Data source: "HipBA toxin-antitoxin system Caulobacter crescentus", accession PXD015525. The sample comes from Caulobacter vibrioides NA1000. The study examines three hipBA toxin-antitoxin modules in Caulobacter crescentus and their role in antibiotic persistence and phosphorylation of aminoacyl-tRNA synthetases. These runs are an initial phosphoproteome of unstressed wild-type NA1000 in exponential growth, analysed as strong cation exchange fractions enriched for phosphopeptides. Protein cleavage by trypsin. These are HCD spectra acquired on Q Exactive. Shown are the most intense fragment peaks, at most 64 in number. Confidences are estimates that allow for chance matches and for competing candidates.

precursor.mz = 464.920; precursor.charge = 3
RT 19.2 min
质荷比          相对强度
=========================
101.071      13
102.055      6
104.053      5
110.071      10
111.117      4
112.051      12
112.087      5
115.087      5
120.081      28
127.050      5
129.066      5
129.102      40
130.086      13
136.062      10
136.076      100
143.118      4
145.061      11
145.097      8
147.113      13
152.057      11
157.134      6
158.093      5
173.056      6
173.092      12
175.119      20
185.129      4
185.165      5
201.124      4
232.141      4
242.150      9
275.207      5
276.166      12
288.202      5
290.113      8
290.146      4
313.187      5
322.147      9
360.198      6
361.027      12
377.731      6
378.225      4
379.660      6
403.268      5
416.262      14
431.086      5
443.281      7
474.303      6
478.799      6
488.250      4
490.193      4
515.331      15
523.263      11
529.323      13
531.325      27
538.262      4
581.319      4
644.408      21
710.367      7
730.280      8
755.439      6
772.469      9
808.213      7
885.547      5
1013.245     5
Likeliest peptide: DGYTALQLGAGAKK, 99%
PTMs: none; Monoisotopic mass: 1391.7409 Da; Matched intensity: 50%; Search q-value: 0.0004; Protein match: Large ribosomal subunit protein uL3 (rplC, Q9A8V3); Protein positions: 49-62; Protein's organism: Caulobacter vibrioides; Neutral mass: 1391.738 Da
Fragment ions: [(101.071, "imm(Q)"), (129.102, "y1-H2O"), (130.086, "y1-NH3"), (136.076, "imm(Y)"), (145.061, "a2"), (147.113, "y1"), (173.056, "b2"), (242.150, "internal LGA"), (275.207, "y2"), (313.187, "internal ALQ"), (378.225, "y8-NH3 2+"), (403.268, "y4"), (443.281, "y9 2+"), (474.303, "y5"), (478.799, "y10 2+"), (490.193, "b5-H2O"), (529.323, "y11 2+"), (531.325, "y6"), (644.408, "y7"), (755.439, "y8-NH3"), (772.469, "y8"), (885.547, "y9")]